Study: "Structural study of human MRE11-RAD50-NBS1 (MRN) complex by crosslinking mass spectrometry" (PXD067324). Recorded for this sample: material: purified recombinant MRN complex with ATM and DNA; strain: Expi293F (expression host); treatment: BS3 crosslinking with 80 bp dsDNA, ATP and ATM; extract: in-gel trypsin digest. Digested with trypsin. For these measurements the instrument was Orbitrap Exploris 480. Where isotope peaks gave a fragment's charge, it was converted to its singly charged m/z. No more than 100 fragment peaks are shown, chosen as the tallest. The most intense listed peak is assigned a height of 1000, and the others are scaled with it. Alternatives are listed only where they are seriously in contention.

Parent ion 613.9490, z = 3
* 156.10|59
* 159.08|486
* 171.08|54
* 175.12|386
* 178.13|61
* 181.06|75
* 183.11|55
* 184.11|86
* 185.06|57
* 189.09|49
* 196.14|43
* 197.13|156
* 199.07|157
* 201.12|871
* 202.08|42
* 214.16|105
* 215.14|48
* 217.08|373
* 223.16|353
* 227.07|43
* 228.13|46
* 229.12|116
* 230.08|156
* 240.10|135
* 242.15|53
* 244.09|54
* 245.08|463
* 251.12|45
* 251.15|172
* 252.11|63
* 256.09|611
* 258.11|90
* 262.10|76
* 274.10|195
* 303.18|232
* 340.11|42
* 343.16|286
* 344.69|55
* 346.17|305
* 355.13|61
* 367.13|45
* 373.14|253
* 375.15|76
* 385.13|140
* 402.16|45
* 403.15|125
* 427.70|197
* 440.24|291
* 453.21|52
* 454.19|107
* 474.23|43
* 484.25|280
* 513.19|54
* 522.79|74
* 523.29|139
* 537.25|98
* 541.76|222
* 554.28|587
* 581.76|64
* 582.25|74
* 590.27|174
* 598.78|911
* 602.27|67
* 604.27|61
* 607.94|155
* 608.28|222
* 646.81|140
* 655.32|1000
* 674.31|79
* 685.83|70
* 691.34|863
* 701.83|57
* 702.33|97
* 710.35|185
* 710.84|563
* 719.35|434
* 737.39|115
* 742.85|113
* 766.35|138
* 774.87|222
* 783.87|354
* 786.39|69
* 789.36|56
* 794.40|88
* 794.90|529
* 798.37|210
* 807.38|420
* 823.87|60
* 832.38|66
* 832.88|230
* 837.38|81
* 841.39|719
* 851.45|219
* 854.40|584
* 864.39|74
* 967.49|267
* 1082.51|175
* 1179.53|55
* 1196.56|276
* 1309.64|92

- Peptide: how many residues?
  Residues: 15.

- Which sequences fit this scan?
  GTDEQLNDLYHNHQR, probability 99%

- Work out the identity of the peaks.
  b2	159.08
y1	175.12
internal TD-CO	189.09
internal TD-H2O	199.07
internal DL-CO	201.12
internal ND-CO	202.08
internal QL-CO	214.16
internal TD	217.08
internal DE-H2O	227.07
internal LN	228.13
internal DL	229.12
internal ND	230.08
internal EQ-H2O	240.10
internal QL	242.15
internal DE	245.08
internal HN	252.11
b3-H2O	256.09
internal EQ	258.11
b3	274.10
y2	303.18
internal LND	343.16
y5++	346.17
internal DEQ-H2O	355.13
internal DEQ	373.14
a4	375.15
b4-H2O	385.13
b4	403.15
y6++	427.70
y3	440.24
y7++	484.25
b5-H2O	513.19
y4-NH3	537.25
y8++	541.76
y4	554.28
y9-NH3++	590.27
y9++	598.78
precursor-H2O+++	607.94
precursor-NH3+++	608.28
y10-NH3++	646.81
y10++	655.32
y5-NH3	674.31
y5	691.34
y11-H2O++	710.35
y11-NH3++	710.84
y11++	719.35
y12-H2O++	774.87
y12++	783.87
y13-H2O++	832.38
y13-NH3++	832.88
y6-NH3	837.38
y13++	841.39
y6	854.40
y7	967.49
y8	1082.51
y9-NH3	1179.53
y9	1196.56
y10	1309.64

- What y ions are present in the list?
  y1, y2, y3, y4, y5, y6, y7, y8, y9, y10, y11, y12 and y13.

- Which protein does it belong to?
  DNA repair protein RAD50 (RAD50, Q92878), residues 299 to 313.

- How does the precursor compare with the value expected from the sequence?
  We calculate m/z 613.9505, so the error is -2.4 ppm.